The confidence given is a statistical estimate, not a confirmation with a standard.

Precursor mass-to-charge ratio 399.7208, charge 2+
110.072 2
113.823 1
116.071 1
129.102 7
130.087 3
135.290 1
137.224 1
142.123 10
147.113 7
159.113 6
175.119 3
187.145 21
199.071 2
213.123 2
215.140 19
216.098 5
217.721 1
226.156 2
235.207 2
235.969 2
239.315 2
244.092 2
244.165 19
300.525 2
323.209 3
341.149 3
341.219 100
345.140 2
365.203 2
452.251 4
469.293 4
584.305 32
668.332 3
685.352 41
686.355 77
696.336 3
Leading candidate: ITNEPPK (0.98)
Chemical formula: C35H59N9O12
Monoisotopic mass: 797.4283 Da
Share of listed intensity explained: 68%
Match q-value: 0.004
From protein: Dynein heavy chain at 16F (Dhc16F, Q9VWZ3)
Location: 3570-3576
Protein's organism: Drosophila melanogaster
Residues the ladder does not order: N3-E4
Fragment ions: 341.22 y3, 685.35 y6, 584.31 y5, 187.15 a2, 244.17 y2, 215.14 b2, 129.10 y1-H2O, 147.11 y1, 216.10 internal-TN, 452.25 y4-H2O, 130.09 y1-NH3, 341.15 internal-NEP, 323.21 y3-H2O, 668.33 y6-NH3, 244.09 internal-NE, 345.14 internal-TNE, 226.16 y2-H2O

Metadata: Species of origin: Drosophila melanogaster. Experimental condition: strain: w1118; material: sperm from seminal vesicles; time: 7 days old; medium: cornmeal medium. Cleavage enzyme: trypsin. MS/MS acquired on Q Exactive.